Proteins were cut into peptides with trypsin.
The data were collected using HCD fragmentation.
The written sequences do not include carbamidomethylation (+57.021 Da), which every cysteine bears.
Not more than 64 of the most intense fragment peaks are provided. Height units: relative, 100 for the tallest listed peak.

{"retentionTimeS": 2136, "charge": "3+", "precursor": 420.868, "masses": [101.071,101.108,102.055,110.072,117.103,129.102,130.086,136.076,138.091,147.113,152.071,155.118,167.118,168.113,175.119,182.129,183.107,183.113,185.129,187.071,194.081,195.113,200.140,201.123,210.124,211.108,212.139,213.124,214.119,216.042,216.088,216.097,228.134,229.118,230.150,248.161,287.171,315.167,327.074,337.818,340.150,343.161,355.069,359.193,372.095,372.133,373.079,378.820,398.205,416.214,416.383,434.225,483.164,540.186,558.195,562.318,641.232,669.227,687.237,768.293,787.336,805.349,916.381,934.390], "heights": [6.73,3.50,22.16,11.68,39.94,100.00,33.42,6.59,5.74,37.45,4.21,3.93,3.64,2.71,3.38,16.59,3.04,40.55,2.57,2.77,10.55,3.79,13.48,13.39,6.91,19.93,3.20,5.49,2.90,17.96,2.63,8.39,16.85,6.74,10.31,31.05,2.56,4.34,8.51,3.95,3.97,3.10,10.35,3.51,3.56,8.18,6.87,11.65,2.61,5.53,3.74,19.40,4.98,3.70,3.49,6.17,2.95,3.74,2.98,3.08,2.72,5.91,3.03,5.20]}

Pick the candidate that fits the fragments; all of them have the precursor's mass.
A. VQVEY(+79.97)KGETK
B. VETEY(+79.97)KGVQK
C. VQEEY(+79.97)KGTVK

A, namely VQVEY(+79.97)KGETK. How many b and y ions match? 7 for A, 3 for B and 2 for C.

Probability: 99%
What each peak is:
101.071	imm(Q)
101.108	imm(K)
102.055	imm(E)
129.102	y1-H2O
130.086	y1-NH3
136.076	imm(Y)
147.113	y1
200.140	a2
210.124	b2-H2O
211.108	b2-NH3
216.042	imm(Y(ph))
228.134	b2
230.150	y2-H2O
248.161	y2
315.167	int. KGE
359.193	y3-H2O
416.214	y4-H2O
434.225	y4
558.195	int. EY(+79.97)KG
562.318	y5
787.336	y6-H2O
805.349	y6
916.381	y7-H2O
934.390	y7